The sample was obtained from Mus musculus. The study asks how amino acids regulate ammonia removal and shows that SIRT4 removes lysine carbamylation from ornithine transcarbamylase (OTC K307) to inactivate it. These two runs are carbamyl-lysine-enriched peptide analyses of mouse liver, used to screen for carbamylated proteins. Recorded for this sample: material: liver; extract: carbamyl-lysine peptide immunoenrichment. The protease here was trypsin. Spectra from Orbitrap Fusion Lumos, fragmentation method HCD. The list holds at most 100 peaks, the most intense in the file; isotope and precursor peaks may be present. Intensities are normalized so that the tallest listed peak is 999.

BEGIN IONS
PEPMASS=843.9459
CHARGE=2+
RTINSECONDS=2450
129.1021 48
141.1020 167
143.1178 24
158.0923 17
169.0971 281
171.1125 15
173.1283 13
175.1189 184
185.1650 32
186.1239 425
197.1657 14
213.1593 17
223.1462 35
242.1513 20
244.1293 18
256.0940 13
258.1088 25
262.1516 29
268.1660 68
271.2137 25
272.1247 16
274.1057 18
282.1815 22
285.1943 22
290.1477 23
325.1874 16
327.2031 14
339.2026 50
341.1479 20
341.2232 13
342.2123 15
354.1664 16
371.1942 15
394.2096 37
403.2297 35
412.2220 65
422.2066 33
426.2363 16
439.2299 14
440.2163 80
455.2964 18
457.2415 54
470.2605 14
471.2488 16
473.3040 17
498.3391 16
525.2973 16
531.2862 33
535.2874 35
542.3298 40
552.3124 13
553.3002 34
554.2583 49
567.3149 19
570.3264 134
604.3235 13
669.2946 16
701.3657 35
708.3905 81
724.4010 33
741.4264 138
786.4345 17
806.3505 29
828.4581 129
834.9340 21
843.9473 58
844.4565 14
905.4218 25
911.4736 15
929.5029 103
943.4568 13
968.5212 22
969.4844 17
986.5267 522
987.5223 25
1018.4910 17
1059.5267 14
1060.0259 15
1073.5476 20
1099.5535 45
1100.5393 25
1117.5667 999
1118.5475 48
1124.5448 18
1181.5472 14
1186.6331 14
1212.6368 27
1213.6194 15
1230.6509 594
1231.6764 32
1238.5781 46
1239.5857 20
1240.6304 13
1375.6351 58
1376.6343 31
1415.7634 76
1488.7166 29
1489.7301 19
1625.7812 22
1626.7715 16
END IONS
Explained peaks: y1-NH3 at 158.0923, y1 at 175.1189, internal LQ at 242.1513, y2 at 290.1477, internal PLQ at 339.2026, y3 at 403.2297, internal SPLQ at 426.2363, b4-H2O at 439.2299, b4-NH3 at 440.2163, b4 at 457.2415, internal LQID at 470.2605, y4 at 531.2862, a5 at 542.3298, b5-H2O at 552.3124, b5-NH3 at 553.3002, internal PLQID at 567.3149, b5 at 570.3264, b6 at 701.3657, y6-NH3 at 724.4010, y6 at 741.4264, y7 at 828.4581, precursor-H2O++ at 834.9340, precursor++ at 843.9473, precursor++ M+1 at 844.4565, y8 at 929.5029, y9-H2O at 968.5212, y9 at 986.5267, y9 M+1 at 987.5223, y10-H2O at 1099.5535, y10-NH3 at 1100.5393, y10 at 1117.5667, y11-H2O at 1212.6368, y11-NH3 at 1213.6194, y11 at 1230.6509
Leading candidate: NGVK[Carboxymethyl]IMGTSPLQIDR 70%